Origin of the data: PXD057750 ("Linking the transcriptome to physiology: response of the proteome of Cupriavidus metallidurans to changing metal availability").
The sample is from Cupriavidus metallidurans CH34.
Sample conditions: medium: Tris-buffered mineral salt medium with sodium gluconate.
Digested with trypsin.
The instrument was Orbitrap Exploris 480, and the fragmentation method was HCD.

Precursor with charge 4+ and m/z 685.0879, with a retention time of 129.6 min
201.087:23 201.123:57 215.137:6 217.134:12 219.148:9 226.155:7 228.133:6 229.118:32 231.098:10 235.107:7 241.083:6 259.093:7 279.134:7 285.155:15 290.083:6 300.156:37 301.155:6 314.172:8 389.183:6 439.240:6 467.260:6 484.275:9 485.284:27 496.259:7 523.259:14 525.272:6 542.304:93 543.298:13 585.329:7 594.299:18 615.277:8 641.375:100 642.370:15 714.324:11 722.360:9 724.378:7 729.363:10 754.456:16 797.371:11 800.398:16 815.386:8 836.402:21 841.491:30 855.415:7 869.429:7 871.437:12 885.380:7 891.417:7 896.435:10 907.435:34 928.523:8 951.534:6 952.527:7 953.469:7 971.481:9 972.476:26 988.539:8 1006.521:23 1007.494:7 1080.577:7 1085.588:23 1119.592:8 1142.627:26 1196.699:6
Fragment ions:
* 201.123 = a2
* 300.156 = b3
* 907.435 = y8
* 229.118 = b2
* 1006.521 = y9
* 836.402 = y7
* 594.299 = y5
* 285.155 = int VAN
* 523.259 = y4
* 722.360 = y6
* 484.275 = b5
* 1119.592 = y10
* 467.260 = int PGVAAA
* 228.133 = int GVA
Proposed sequence: DLALAYSPGVAAAC[+57.0215]EEIVANQANSFR - very likely
Modified residues: carbamidomethylation on C14; Elemental formula: C118H185N33O40S; Theoretical neutral mass: 2736.3177 Da; Protein: Fused malic enzyme oxidoreductase phosphotransacetylase (maeB1, Q1LIV8); Position in protein: 137-162; Protein's organism: Cupriavidus metallidurans; Precursor neutral mass: 2736.322 Da; Order not fixed by the main ion series: D1-L2, L4-A5, Y6-E16, N23-R26
Further peaks fit a co-eluting peptide: AELADDVTVGPFSIVGPNVR (3+), giving b2 201.087, b3 314.172, y4 485.284, y5 542.304, y6 641.375, y7 754.456, y8 841.491, y11 1142.627